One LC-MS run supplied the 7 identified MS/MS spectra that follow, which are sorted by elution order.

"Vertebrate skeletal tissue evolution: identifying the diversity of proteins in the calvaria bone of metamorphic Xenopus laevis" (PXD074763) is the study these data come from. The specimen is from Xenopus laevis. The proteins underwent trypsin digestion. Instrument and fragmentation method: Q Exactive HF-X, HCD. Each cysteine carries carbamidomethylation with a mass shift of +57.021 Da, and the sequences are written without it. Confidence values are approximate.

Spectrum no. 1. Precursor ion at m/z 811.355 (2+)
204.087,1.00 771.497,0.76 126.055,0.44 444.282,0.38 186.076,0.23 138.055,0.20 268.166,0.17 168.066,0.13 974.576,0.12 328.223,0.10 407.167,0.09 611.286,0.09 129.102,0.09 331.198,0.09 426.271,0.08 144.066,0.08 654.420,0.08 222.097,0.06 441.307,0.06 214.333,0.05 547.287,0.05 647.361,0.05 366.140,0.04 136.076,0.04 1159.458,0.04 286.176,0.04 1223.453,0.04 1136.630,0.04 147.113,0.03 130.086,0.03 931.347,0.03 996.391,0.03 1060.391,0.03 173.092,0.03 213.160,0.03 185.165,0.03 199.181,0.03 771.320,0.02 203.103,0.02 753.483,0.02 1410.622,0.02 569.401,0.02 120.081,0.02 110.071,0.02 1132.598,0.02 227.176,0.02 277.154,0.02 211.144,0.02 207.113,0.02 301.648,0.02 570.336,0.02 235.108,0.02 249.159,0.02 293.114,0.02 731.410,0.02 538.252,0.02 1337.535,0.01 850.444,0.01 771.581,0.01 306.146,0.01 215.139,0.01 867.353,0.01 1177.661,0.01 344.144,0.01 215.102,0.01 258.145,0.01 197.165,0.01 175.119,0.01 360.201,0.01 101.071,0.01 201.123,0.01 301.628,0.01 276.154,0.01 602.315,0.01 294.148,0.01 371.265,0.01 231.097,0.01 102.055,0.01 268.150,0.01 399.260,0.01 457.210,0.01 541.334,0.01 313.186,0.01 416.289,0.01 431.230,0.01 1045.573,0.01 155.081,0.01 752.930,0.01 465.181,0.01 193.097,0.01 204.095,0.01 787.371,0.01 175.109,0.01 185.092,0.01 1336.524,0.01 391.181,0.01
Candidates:
- ATILYECCPGYM[Oxidation]K (90%)
Mods: oxidation on M12; Elemental formula: C70H108N16O22S3; Backbone bonds with an ion: 10 of 12; Residues whose order the peaks leave open: A1-T2, P9-G10
Labelled peaks: imm. E = 102.055, y1-H2O = 129.102, y1-NH3 = 130.086, imm. Y = 136.076, y1 = 147.113, b2-H2O = 155.081, b2 = 173.092, b3-H2O = 268.166, b3 = 286.176, y2 = 294.148, a4 = 371.265, b4 = 399.260, y3 = 457.210, y5-CH4SO = 547.287, y5 = 611.286, y6 = 771.320, y7-CH4SO = 867.353, y7 = 931.347, y8-CH4SO = 996.391, y8 = 1060.391, y9-CH4SO = 1159.458, y9 = 1223.453

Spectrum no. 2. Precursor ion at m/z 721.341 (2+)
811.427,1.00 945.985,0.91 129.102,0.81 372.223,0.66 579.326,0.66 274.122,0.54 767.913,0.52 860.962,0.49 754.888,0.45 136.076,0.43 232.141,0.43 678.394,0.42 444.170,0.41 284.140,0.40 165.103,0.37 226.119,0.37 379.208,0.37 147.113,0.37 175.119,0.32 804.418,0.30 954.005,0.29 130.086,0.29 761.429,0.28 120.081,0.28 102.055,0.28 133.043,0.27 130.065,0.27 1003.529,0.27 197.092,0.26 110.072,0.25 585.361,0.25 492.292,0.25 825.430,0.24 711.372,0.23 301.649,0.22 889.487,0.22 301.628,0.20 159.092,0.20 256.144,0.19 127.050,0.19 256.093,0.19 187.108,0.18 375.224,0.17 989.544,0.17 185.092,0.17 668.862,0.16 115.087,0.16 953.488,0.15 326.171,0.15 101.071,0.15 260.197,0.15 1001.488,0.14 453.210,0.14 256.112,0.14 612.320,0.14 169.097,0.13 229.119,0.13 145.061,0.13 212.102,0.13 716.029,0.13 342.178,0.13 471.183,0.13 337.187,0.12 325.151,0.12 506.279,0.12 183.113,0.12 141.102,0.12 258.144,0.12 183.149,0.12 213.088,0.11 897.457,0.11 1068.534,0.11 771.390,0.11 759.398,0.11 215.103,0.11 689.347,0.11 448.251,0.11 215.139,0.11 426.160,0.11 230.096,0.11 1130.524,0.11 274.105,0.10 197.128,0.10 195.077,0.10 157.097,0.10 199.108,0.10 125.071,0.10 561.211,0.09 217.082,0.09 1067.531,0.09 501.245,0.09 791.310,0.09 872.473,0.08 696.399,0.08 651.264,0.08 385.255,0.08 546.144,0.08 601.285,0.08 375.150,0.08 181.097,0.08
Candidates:
- GSETNQM[Oxidation]VSLFGR (99%)
Mods: oxidation on M7; Elemental formula: C59H96N18O22S; Backbone bonds with an ion: 11 of 12; Protein match: Lipocalin/cytosolic fatty-acid binding domain-containing protein (XELAEV_18038205mg, A0A974C5L8); Taxon: Xenopus laevis; Residues whose order the peaks leave open: G1-S2
Labelled peaks: imm. Q = 101.071, imm. E = 102.055, imm. F = 120.081, b2-H2O = 127.050, b2 = 145.061, y1 = 175.119, y2 = 232.141, b3-H2O = 256.093, b3 = 274.105, b4 = 375.150, y3 = 379.208, b5-H2O = 471.183, y4 = 492.292, y5 = 579.326, y6 = 678.394, y7-CH4SO = 761.429, y7 = 825.430, y8-CH4SO = 889.487, y8 = 953.488, y9-CH4SO = 1003.529, y9 = 1067.531, y9 isotope = 1068.534

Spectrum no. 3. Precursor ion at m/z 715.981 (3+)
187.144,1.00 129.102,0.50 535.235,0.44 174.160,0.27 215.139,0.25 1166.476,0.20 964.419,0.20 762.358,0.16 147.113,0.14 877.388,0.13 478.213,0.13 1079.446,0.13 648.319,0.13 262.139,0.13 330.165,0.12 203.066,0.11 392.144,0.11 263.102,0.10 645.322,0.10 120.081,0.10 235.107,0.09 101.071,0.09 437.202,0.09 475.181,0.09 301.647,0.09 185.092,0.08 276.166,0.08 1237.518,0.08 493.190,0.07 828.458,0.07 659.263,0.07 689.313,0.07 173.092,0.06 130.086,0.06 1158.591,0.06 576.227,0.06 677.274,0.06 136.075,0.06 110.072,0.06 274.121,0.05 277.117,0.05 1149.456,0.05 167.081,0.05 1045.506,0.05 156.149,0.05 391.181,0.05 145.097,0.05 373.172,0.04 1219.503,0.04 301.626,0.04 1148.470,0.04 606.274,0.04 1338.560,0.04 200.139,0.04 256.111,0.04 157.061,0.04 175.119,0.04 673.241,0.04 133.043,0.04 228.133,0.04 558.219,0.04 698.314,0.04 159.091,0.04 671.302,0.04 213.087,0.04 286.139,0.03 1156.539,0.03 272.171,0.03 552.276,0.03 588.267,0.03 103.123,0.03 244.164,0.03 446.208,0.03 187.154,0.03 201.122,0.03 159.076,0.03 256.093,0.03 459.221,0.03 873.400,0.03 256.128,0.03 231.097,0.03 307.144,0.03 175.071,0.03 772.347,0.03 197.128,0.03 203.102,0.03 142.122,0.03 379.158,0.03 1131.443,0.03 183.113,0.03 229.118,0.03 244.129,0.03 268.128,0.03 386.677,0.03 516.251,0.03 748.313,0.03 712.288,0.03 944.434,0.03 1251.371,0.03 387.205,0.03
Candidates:
- TIDFETTTASDSDNLGSEDK (99%)
Mods: none; Elemental formula: C87H136N22O41; Backbone bonds with an ion: 16 of 19; Protein match: Alpha-2-antiplasmin isoform X1 (serpinf2.L, A0A1L8HD88); Taxon: Xenopus laevis; Residues whose order the peaks leave open: T1-I2, F4-E5
Labelled peaks: imm. F = 120.081, y1-H2O = 129.102, y1-NH3 = 130.086, int. TA-CO = 145.097, y1 = 147.113, int. AS = 159.076, int. TA = 173.092, int. SD-CO = 175.071, int. TT-H2O = 185.092, a2 = 187.144, b2-H2O = 197.128, int. NL-CO = 200.139, int. ID-CO = 201.122, int. SD = 203.066, int. TT = 203.102, b2 = 215.139, int. NL = 228.133, int. ID = 229.118, y4-NH3++ = 231.097, int. DF-CO = 235.107, y2-H2O = 244.129, y2 = 262.139, int. DF = 263.102, int. FE = 277.117, b3 = 330.165, y3-H2O = 373.172, y3 = 391.181, int. DFE = 392.144, b4-H2O = 459.221, y4 = 478.213, int. DFET = 493.190, y5 = 535.235, b5-H2O = 588.267, b5 = 606.274, y6 = 648.319, b6-H2O = 689.313, y7 = 762.358, y8 = 877.388, y9 = 964.419, y10 = 1079.446, y11-H2O = 1148.470, y11-NH3 = 1149.456, y11 = 1166.476, y12-H2O = 1219.503, y12 = 1237.518, y13 = 1338.560

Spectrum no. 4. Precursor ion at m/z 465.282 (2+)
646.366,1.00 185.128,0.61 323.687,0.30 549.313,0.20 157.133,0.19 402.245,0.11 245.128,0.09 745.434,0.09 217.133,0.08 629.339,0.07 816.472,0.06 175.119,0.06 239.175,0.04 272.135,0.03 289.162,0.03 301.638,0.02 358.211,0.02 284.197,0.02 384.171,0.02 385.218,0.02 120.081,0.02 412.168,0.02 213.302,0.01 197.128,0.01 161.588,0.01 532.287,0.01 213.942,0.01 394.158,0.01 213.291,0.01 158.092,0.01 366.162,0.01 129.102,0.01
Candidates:
- LAVPFINR (99%)
Mods: none; Elemental formula: C44H72N12O10; Backbone bonds with an ion: 7 of 7; Residues whose order the peaks leave open: none
Labelled peaks: imm. F = 120.081, a2 = 157.133, y1-NH3 = 158.092, y1 = 175.119, b2 = 185.128, int. VP = 197.128, int. PF-CO = 217.133, int. PF = 245.128, y2-NH3 = 272.135, b3 = 284.197, y2 = 289.162, y5++ = 323.687, int. PFI = 358.211, y3-NH3 = 385.218, y3 = 402.245, y4-NH3 = 532.287, y4 = 549.313, y5-NH3 = 629.339, y5 = 646.366, y6 = 745.434, y7 = 816.472

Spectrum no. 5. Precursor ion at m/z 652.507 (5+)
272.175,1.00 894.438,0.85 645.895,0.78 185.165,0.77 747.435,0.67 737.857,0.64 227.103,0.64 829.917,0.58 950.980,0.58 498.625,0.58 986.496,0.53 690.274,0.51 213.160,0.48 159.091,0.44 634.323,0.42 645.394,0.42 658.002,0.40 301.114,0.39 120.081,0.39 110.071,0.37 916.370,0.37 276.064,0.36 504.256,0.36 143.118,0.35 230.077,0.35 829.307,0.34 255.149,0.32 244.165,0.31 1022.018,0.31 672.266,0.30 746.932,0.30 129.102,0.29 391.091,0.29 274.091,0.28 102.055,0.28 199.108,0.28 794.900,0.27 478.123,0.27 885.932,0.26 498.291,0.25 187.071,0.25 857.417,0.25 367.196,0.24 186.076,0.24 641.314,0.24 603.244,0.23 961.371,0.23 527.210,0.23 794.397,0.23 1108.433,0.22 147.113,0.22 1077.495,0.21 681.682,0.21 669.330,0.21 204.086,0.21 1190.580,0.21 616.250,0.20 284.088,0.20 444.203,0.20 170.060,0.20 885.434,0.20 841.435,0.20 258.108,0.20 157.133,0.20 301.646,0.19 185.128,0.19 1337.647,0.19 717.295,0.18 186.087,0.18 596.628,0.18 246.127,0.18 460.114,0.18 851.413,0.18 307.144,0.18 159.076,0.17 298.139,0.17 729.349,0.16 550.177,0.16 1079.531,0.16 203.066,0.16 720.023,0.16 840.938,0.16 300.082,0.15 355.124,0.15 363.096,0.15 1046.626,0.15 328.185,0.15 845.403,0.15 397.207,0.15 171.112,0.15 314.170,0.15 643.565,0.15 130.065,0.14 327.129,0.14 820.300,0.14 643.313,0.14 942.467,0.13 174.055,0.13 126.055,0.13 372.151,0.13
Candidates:
- IVDCDSPEANDAALEALHFINANHHHGYK (99%)
Mods: only the fixed ones; Elemental formula: C141H208N42O46S; Backbone bonds with an ion: 20 of 28; Residues whose order the peaks leave open: I1-V2, C4-D5, P7-E8, A9-N10, N21-H24, G27-Y28
Labelled peaks: imm. E = 102.055, imm. H = 110.071, imm. F = 120.081, y1-H2O = 129.102, y1 = 147.113, int. AL-CO = 157.133, int. DA-CO = 159.076, int. AL = 185.128, a2 = 185.165, int. AN = 186.087, int. DA = 187.071, int. PE-CO = 199.108, int. DS = 203.066, b2 = 213.160, int. PE = 227.103, int. ND = 230.077, int. DAA = 258.108, int. DC = 276.064, int. PEA = 298.139, int. AND = 301.114, int. ALE = 314.170, b3 = 328.185, int. CDS = 363.096, y3 = 367.196, int. ANDA = 372.151, int. DCD = 391.091, int. DCDS = 478.123, y4 = 504.256, int. PEAND = 527.210, y15+++ = 596.628, b5 = 603.244, y16+++ = 634.323, y5 = 641.314, y17+++ = 658.002, y11++ = 669.330, b6-H2O = 672.266, y18+++ = 681.682, b6 = 690.274, y19+++ = 720.023, y12-NH3++ = 729.349, y12++ = 737.857, y13++ = 794.397, y13++ isotope = 794.900, y14++ = 829.917, y15-H2O++ = 885.434, y15-NH3++ = 885.932, y15++ = 894.438, b8 = 916.370, y16-NH3++ = 942.467, y16++ = 950.980, y17++ = 986.496, y18++ = 1022.018, y9 = 1077.495, y19++ = 1079.531, y10 = 1190.580, y11 = 1337.647

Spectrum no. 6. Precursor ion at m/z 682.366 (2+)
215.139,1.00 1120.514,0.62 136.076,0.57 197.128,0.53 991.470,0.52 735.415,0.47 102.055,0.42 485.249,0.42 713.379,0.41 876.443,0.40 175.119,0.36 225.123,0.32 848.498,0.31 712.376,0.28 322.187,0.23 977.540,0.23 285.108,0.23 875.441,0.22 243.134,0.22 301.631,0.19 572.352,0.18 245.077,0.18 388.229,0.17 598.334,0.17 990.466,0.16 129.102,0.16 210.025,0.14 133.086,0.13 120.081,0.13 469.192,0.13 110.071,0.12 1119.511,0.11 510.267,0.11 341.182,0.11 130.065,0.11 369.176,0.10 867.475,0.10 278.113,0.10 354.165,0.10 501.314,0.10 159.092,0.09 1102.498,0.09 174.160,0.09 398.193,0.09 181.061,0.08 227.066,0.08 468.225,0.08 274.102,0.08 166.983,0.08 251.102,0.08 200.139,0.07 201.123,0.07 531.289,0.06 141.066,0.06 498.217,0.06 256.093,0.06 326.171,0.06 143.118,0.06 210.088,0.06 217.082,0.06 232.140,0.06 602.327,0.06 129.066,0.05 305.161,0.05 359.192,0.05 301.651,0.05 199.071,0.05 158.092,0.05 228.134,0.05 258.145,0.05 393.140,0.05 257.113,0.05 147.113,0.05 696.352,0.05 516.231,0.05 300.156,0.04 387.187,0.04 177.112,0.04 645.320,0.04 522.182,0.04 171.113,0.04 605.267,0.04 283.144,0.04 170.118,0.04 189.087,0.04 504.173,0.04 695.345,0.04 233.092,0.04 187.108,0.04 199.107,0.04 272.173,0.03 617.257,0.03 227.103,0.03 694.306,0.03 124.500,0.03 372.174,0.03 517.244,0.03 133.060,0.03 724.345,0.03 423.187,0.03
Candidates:
- ESGLEIYAIGVGR (99%)
Mods: none; Elemental formula: C60H98N16O20; Backbone bonds with an ion: 10 of 12; Residues whose order the peaks leave open: E1-S2, G10-V11
Labelled peaks: a1 = 102.055, imm. Y = 136.076, y1-NH3 = 158.092, y1 = 175.119, a2 = 189.087, b2-H2O = 199.071, b2 = 217.082, y2 = 232.140, b3-H2O = 256.093, int. SGL = 258.145, b3 = 274.102, int. GLE = 300.156, a4 = 359.192, b4-H2O = 369.176, b4 = 387.187, y4 = 388.229, b5-H2O = 498.217, y5 = 501.314, b5 = 516.231, y6 = 572.352, y7 = 735.415, y8 = 848.498, y9 = 977.540

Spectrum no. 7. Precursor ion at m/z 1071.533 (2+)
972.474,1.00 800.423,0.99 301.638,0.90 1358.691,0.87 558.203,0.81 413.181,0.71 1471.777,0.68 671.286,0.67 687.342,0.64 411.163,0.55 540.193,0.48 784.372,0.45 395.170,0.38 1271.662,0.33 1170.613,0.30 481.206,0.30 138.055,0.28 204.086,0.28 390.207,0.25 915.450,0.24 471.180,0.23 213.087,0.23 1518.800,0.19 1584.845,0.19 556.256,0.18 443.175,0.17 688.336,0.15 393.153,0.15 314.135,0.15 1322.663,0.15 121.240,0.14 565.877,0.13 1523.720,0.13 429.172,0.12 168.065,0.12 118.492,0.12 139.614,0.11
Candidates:
- DPDTEILSTVVGDLPAETGGR (99%)
Mods: none; Elemental formula: C90H148N24O36; Backbone bonds with an ion: 11 of 20; Protein match: Coagulation factor VII-like (LOC121393819, A0A1L8GAX6); Taxon: Xenopus laevis; Residues whose order the peaks leave open: D1-P2, D3-E5, P15-E17, T18-R21
Labelled peaks: b2 = 213.087, int. PDT = 314.135, y4 = 390.207, int. PDTE = 443.175, b5-H2O = 540.193, int. PDTEI = 556.256, b5 = 558.203, b6 = 671.286, y7 = 687.342, b7 = 784.372, y8 = 800.423, y9 = 915.450, y10 = 972.474, y12 = 1170.613, y13 = 1271.662, y14 = 1358.691, y15 = 1471.777, y16 = 1584.845